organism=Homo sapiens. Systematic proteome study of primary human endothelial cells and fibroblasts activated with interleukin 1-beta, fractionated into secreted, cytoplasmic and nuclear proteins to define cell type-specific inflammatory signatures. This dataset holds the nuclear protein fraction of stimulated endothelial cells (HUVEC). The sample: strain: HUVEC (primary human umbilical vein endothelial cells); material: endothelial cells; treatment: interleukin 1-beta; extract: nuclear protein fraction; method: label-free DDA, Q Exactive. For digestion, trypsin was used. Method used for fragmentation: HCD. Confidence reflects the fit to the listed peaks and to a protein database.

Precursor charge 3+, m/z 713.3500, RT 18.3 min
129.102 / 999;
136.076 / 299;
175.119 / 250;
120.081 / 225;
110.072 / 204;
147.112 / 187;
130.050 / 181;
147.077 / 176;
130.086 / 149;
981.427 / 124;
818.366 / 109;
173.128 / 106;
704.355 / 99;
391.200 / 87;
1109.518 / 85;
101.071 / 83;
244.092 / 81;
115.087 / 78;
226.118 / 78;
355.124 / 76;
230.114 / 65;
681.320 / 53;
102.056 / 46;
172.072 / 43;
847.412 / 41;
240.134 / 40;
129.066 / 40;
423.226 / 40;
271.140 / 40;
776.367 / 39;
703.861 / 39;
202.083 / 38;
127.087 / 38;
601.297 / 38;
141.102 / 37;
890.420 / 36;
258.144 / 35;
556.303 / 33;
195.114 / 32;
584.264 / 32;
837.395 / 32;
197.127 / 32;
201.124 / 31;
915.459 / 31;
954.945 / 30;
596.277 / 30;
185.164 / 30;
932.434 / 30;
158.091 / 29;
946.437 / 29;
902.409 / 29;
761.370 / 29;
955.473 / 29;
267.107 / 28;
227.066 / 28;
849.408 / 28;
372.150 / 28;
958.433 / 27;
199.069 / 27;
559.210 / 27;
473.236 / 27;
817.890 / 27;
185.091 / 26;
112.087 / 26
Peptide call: KTQDQISN(deam)IKYHEEFEK
Probability: 80%
Other possibilities: KTQDQISNIKYHEEFEK at M+1 (10%); KTQDQ(deam)ISNIKYHEEFEK (5%)
Observed mass: 2137.028 Da
Fragment annotation (first sequence):
ion	m/z
y1	147.112
y3	423.226
y5	681.320
y6	818.366
y7	981.427
y8	1109.518
y15++	954.945
b4	473.236
b5	601.297
y1-H2O	129.102
y1-NH3	130.086
y2-H2O	258.144
y15-NH3++	946.437
b5-NH3	584.264
b14-H2O++	849.408
int(QDQ)	372.150
int(YHEE)	559.210
immonium Q	101.071
immonium E	102.056
immonium H	110.072
immonium F	120.081
immonium Y	136.076